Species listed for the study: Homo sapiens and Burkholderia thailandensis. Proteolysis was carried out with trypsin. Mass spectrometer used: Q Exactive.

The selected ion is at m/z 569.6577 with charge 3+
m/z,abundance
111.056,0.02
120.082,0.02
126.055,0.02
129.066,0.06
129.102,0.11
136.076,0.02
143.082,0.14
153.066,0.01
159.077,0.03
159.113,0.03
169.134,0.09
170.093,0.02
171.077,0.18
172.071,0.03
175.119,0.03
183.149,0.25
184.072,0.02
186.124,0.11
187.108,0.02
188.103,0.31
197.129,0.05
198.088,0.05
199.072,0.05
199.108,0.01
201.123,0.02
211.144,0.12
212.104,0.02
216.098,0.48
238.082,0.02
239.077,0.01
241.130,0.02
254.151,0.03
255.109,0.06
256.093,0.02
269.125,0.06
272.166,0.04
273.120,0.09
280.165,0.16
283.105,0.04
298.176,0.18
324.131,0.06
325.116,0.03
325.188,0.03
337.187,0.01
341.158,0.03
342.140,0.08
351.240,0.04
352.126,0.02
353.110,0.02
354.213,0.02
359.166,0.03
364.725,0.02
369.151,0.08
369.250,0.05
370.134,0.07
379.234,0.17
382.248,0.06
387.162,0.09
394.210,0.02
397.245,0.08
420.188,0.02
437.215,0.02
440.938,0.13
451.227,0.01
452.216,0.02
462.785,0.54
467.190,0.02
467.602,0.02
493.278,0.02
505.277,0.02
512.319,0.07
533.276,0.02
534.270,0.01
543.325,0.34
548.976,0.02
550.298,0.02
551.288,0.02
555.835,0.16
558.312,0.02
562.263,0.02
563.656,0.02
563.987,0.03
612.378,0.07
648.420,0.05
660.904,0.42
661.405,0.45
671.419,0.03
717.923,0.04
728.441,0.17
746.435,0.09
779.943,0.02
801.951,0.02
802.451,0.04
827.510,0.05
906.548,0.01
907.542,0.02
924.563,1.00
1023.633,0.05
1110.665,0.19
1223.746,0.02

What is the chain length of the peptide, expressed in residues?
17 residues in total.

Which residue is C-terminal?
Arginine (R).

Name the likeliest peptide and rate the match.
1. NTGNPISVPVGKPTLGR - very strong, 99%

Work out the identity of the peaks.
* 159.077 = TG internal
* 159.113 = SV-CO internal
* 169.134 = VP-CO internal
* 172.071 = GN internal
* 175.119 = y1
* 183.149 = PI-CO internal
* 186.124 = GK internal
* 187.108 = SV internal
* 188.103 = a2
* 197.129 = VP internal
* 198.088 = b2-H2O
* 199.072 = b2-NH3
* 199.108 = PT internal
* 201.123 = IS internal
* 211.144 = PI internal
* 212.104 = NP internal
* 216.098 = b2
* 254.151 = PVG internal
* 255.109 = b3-H2O
* 256.093 = b3-NH3
* 269.125 = GNP internal
* 272.166 = y5^2+
* 273.120 = b3
* 280.165 = PIS-H2O internal
* 298.176 = PIS internal
* 325.188 = NPI internal
* 359.166 = a4
* 364.725 = y7^2+
* 369.151 = b4-H2O
* 370.134 = b4-NH3
* 382.248 = PVGK internal
* 387.162 = b4
* 397.245 = PISV internal
* 462.785 = y9^2+
* 467.190 = b5-NH3
* 512.319 = y10^2+
* 543.325 = y5
* 555.835 = y11^2+
* 563.656 = precursor-H2O^3+
* 563.987 = precursor-NH3^3+
* 612.378 = y12^2+
* 660.904 = y13^2+
* 661.405 = y13^2+ isotope
* 671.419 = y6
* 717.923 = y14^2+
* 728.441 = y7
* 746.435 = y15^2+
* 827.510 = y8
* 906.548 = y9-H2O
* 907.542 = y9-NH3
* 924.563 = y9
* 1023.633 = y10
* 1110.665 = y11
* 1223.746 = y12

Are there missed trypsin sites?
No, none.

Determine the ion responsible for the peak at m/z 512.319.
m/z 512.319: y10^2+, the last 10 residues (VPVGKPTLGR), charge 2+.